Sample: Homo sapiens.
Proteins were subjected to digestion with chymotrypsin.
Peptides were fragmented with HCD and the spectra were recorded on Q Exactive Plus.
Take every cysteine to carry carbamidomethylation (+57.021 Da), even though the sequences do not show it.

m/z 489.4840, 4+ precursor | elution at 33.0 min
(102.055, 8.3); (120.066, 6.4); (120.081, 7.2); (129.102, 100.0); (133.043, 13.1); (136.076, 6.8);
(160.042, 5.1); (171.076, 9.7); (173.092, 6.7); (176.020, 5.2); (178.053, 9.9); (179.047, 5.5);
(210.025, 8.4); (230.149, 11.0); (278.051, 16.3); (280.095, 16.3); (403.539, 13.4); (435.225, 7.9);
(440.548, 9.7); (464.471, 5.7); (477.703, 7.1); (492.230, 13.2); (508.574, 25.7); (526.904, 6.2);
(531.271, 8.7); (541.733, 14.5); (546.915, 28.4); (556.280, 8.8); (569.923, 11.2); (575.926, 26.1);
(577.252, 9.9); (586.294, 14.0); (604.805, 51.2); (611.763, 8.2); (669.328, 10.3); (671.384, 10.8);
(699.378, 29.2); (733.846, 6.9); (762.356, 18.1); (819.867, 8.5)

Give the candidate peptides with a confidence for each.
TKSN(deam)GEEPKMGGRMERF
Estimated probability: 98%

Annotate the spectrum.
102.055 -> E immonium, 120.081 -> F immonium, 230.149 -> b2, 403.539 -> y10³⁺, 492.230 -> y8²⁺, 508.574 -> y13³⁺, 546.915 -> y14³⁺, 556.280 -> y9²⁺, 575.926 -> y15³⁺, 604.805 -> y10²⁺, 669.328 -> y11²⁺, 733.846 -> y12²⁺, 762.356 -> y13²⁺, 819.867 -> y14²⁺

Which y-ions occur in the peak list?
y8, y9, y10, y11, y12, y13, y14 and y15.

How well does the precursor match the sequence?
The theoretical value, m/z 489.4832, yields a relative error of +1.6 ppm.

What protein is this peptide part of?
Excitatory amino acid transporter 1 (SLC1A3, P43003), residues 2 to 18.